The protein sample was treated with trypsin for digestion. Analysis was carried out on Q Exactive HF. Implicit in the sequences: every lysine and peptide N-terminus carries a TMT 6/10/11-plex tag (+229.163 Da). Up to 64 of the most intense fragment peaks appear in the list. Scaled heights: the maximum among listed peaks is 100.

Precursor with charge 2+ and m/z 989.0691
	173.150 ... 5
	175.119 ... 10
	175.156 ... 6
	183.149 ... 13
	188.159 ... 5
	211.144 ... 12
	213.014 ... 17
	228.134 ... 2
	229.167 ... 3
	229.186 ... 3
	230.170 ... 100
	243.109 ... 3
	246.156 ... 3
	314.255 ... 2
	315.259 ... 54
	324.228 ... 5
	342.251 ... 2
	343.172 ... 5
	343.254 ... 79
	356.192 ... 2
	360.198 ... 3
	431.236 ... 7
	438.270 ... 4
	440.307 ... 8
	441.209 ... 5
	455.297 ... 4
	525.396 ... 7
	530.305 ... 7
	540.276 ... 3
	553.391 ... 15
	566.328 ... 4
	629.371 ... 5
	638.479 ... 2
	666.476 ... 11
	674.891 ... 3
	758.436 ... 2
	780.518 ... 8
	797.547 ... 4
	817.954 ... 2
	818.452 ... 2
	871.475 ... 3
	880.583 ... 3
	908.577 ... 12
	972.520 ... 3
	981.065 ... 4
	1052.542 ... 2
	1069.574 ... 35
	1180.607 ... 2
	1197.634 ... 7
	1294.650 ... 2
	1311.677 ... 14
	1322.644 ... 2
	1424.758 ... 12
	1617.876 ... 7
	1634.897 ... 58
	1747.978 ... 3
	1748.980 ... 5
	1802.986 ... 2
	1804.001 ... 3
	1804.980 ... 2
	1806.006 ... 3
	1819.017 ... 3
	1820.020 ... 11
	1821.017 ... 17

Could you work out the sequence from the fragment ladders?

For precursor m/z 989.0691 and charge 2+: neutral mass 1976.124 Da.

The y ladder begins at 19.018 (water plus a proton) and is read from the C-terminus:
y1 175.119: +156.101 = R
y2 246.156: +71.037 = A
y3 360.198: +114.042 = N
y4 431.236: +71.038 = A
y5 530.305: +99.069 = V
y6 629.371: +99.066 = V
y8 871.475: +242.104 = a gap that could be N + Q
y9 972.520: +101.045 = T
y10 1069.574: +97.054 = P
y11 1197.634: +128.060 = Q
y12 1311.677: +114.043 = N
y13 1424.758: +113.081 = L/I
y15 1634.897: +210.139 = a gap that could be L/I + P
From the last y ion to the whole peptide (MH+): 342.23 = L/I with the terminal +229.16

b fragments, read from the N-terminus, starting with one proton (1.007):
b1 343.254: +342.247 = L/I with the terminal +229.16
b2 440.307: +97.053 = P
b3 553.391: +113.084 = L/I
b4 666.476: +113.085 = L/I
b5 780.518: +114.042 = N
b6 908.577: +128.059 = Q

What the steps support is LPLLNQPT{242.104}VVANAR; they leave the rest open. L is written for L/I.

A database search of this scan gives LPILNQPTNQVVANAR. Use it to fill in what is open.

Gap 242.104 -> NQ (242.102)
Peptide mass: 1976.137 Da (calculated).

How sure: confident
Peak labels:
- 230.170: cleaved tag
- 343.254: b1
- 1634.897: y15
- 315.259: a1
- 1069.574: y10
- 553.391: b3
- 1311.677: y12
- 183.149: int PI-CO
- 211.144: int PI
- 908.577: b6
- 1424.758: y13
- 666.476: b4
- 175.119: y1
- 780.518: b5
- 440.307: b2
- 530.305: y5
- 525.396: a3
- 1197.634: y11
- 1617.876: y15-NH3
- 431.236: y4
- 324.228: int PIL
- 343.172: y3-NH3
- 441.209: int NQPT
- 629.371: y6
- 438.270: int PILN
- 566.328: int PILNQ
- 540.276: int PTNQV
- 880.583: a6
- 243.109: int NQ
- 871.475: y8
- 246.156: y2
- 360.198: y3
- 972.520: y9
- 228.134: int LN
- 1052.542: y10-NH3
- 356.192: int LNQ
- 1180.607: y11-NH3
- 818.452: y15^2 isotope
- 638.479: a4
- 817.954: y15^2
- 1294.650: y12-NH3